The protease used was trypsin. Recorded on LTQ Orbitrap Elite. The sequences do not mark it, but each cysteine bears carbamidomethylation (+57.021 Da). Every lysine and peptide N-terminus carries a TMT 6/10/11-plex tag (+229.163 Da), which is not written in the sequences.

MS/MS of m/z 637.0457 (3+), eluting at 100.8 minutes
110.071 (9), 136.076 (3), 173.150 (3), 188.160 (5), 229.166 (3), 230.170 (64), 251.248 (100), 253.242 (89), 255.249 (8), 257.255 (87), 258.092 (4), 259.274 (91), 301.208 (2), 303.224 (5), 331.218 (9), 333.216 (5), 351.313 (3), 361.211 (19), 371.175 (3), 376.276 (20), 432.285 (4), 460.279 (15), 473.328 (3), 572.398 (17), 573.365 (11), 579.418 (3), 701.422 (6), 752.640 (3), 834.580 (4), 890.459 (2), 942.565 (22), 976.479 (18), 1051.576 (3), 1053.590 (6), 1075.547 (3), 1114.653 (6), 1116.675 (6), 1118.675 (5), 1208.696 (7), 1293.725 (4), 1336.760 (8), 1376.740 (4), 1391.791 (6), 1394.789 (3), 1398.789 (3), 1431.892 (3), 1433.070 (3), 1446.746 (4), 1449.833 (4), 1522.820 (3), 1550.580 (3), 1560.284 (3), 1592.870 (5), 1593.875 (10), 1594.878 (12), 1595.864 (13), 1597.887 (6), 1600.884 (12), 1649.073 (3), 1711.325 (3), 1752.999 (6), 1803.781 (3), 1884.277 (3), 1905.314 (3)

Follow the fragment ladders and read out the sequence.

The precursor is at m/z 637.0457, its charge is 3+, and its neutral mass is 1908.115 Da.

y series, C-terminal end first, starting from the mass of water plus a proton (19.018):
y1 376.276: +357.258 = K(+229.16)
y3 834.580: +458.304 = a gap (could be K(+229.16) + T, in either order)
y? 1208.696: +374.116 = a gap of unknown composition
y? 1336.760: +128.064 = Q
Whole peptide (MH+) minus the last y ion: 572.36 = a gap of unknown composition

b series from the N-terminal end, starting value H+ (1.007):
b1 361.211: +360.204 = M with the terminal +229.16
b2 460.279: +99.068 = V
b3 573.365: +113.086 = L/I
b4 701.422: +128.057 = Q
b6 976.479: +275.057 = a gap (could be C(+57.02) + D, in either order)
b7 1075.547: +99.068 = V
Subtracting water and the last b ion from MH+: 815.56 = a gap of unknown composition

Combined: MVLQ<275.057>V<458.304>K. These steps give only the mass of each gap. Each L may be isoleucine.

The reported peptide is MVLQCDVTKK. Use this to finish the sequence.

The gap of 275.057 is C(cam)D, calculated 275.058.
The gap of 458.304 is TK(tmt), calculated 458.306.
Whole peptide: calculated 1908.115 Da, measured 1908.115.

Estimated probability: 99%
Marked peaks:
230.170 tag ion
333.216 a(1)
361.211 b(1)
376.276 y(1)
432.285 a(2)
460.279 b(2)
573.365 b(3)
701.422 b(4)
834.580 y(3)
976.479 b(6)
1075.547 b(7)
1208.696 y(6)
1336.760 y(7)